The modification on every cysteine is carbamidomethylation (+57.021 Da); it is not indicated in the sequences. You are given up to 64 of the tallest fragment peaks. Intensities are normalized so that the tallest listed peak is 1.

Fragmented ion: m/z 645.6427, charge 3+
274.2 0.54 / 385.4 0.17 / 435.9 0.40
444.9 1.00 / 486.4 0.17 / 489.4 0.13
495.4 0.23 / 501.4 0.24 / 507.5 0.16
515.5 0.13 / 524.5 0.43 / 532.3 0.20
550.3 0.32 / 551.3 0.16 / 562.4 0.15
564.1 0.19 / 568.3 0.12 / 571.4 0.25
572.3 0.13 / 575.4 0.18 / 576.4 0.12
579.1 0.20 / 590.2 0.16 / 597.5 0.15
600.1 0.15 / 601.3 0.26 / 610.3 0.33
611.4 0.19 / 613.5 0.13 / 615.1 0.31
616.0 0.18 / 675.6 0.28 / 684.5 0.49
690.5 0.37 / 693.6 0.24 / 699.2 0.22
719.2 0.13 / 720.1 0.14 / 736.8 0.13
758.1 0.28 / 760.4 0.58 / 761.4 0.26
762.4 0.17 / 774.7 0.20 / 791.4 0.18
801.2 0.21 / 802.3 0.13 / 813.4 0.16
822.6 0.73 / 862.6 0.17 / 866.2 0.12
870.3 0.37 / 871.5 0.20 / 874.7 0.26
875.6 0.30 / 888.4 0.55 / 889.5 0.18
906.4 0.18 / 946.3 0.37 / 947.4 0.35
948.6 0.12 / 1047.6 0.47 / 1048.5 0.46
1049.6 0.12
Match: APFSFPIGETPTDDADVR (prob. 90%)
Modifications: none
Chemical formula: C86H127N21O30
Theoretical neutral mass: 1933.9058 Da
Backbone bonds with an ion: 8 of 17
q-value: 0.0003
Protein match: C2 domain-containing protein (TCDM_11424, V5B4V3)
Position in protein: 300-317
Neutral mass: 1933.906 Da
Order not shown by the fragments: A1-F5, P6-I7, G8-E9, D14-D16, V17-R18
Annotation:
274.2	y2
575.4	y5
690.5	y6
791.4	y7
888.4	y8
444.9	y8^2+
495.4	y9^2+
693.6	y13^2+
550.3	b5
760.4	b7
1047.6	b10
524.5	b10^2+
532.3	b5-18
515.5	b10-18^2+
822.6	b16-18^2+
761.4	b7 isotope
889.5	y8 isotope

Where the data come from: Sample: Trypanosoma cruzi Dm28c. Sample conditions: strain: Dm28c; genotype: wild type. The peptides result from digestion with trypsin. Instrument: LTQ Orbitrap XL ETD. The fragment scans are low resolution (about ±0.5 m/z).